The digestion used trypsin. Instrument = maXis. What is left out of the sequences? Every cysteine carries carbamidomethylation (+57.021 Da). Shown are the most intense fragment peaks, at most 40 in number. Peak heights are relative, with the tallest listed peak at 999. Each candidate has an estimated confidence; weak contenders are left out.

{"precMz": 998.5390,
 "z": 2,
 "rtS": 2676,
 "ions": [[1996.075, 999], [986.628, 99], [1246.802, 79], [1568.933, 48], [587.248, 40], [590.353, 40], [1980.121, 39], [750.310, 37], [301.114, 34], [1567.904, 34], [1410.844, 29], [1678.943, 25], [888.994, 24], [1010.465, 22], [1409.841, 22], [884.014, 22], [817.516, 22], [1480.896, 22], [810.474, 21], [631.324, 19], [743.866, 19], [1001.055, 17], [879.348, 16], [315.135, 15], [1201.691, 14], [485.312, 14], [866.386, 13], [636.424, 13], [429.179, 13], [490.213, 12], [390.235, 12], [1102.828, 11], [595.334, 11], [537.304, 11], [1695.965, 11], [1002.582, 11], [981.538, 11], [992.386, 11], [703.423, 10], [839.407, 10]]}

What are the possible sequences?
{"NDAQSAYFIGLLISLDKK": 0.99}

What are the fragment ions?
301.114 = b3, 390.235 = y3, 429.179 = b4, 485.312 = y4-18, 587.248 = b6, 590.353 = y5, 703.423 = y6, 750.310 = b7, 879.348 = b8-18, 884.014 = y16(2+), 986.628 = y9, 1010.465 = b9, 1409.841 = y12, 1410.844 = y12 M+1, 1480.896 = y13, 1567.904 = y14, 1678.943 = y15-17, 1695.965 = y15, 1996.075 = precursor